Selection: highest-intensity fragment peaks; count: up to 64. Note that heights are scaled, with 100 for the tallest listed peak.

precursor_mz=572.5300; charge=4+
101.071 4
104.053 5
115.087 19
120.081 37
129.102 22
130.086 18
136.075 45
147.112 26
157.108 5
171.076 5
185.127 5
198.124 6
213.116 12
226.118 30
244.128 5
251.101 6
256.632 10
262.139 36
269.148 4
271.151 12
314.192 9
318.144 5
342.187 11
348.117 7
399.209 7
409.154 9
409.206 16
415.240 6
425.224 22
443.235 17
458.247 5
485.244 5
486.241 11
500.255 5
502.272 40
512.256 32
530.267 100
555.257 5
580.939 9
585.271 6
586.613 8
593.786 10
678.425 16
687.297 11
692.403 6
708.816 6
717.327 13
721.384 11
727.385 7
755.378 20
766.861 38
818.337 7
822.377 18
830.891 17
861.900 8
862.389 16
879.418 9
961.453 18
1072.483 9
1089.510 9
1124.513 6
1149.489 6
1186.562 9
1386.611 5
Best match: RNATSPQVQRPSFMDYFDK
Conf.: 0.99
Mods: none
Formula: C100H151N29O31S
Theoretical neutral mass: 2286.0852 Da
Error: +2.5 ppm
Matched intensity: 74%
Backbone bonds with an ion: 13 of 18
Source protein: Serine/threonine-protein kinase 3 (STK3, Q13188)
Position in protein: 381-399
Species: Homo sapiens
Measured neutral mass: 2286.091 Da
Order not fixed by the main ion series: R1-N2, Q9-R10, P11-F13, D15-Y16
Matched peaks: immonium Q at 101.07, immonium M at 104.05, immonium F at 120.08, y1-H2O at 129.10, y1-NH3 at 130.09, immonium Y at 136.08, y1 at 147.11, internal PQ-CO at 198.12, b4-H2O^2 at 213.12, internal PQ at 226.12, y2-H2O at 244.13, b5-H2O^2 at 256.63, y2 at 262.14, b2 at 271.15, a3 at 314.19, b3 at 342.19, y3 at 409.21, a4 at 415.24, b4-H2O at 425.22, b4 at 443.24, a5 at 502.27, b5-H2O at 512.26, b5 at 530.27, y14^3 at 586.61, y5 at 687.30, y11-NH3^2 at 708.82, y11^2 at 717.33, a7 at 727.39, b7 at 755.38, y12^2 at 766.86, y6 at 818.34, y13-NH3^2 at 822.38, y13^2 at 830.89, y14^2 at 879.42, y9 at 1149.49

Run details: Derived from Homo sapiens. Proteins were cut into peptides with trypsin. Spectra were acquired by HCD fragmentation.